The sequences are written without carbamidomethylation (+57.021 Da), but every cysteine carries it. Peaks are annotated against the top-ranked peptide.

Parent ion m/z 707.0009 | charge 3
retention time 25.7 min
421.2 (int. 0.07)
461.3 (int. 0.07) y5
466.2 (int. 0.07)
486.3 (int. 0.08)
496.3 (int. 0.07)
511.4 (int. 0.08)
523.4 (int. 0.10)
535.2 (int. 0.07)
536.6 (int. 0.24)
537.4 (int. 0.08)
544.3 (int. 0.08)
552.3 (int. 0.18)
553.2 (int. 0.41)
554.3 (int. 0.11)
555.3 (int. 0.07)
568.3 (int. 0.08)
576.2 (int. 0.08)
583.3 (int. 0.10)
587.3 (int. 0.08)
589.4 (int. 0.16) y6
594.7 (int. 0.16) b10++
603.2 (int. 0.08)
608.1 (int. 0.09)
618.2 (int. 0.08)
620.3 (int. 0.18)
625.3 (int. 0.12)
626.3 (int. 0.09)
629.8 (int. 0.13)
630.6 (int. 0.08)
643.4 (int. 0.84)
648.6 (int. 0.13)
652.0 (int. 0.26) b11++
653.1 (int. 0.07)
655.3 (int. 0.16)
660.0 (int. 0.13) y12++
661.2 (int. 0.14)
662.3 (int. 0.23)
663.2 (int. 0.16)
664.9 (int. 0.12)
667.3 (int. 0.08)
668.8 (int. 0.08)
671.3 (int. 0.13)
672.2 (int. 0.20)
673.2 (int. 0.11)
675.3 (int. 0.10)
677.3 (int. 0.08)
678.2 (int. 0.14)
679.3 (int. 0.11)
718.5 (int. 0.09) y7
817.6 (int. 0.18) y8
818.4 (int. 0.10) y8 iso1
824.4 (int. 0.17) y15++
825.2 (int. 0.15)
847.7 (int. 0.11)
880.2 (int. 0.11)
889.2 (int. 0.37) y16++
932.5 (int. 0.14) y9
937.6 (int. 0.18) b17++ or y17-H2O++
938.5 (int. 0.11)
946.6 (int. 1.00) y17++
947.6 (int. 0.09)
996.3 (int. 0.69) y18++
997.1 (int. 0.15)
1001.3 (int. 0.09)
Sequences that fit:
#1 KVDESLERDDDVEQSGAAR [secure]
Modifications: none | Elemental formula: C84H139N27O37 | Calculated mass: 2117.9825 Da | Precursor mass error: -0.8 ppm | Explained intensity: 36% | Stretches of unproven order: S5-E7, R8-D10, S15-R19

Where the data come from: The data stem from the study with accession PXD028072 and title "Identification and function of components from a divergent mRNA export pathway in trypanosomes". The sample was prepared from Trypanosoma cruzi Dm28c. The sample: strain: Dm28c; genotype: wild type. Enzymatic digestion was performed using trypsin. Data acquired on LTQ Orbitrap XL ETD. Fragment masses are of low resolution, good to about 0.5 m/z.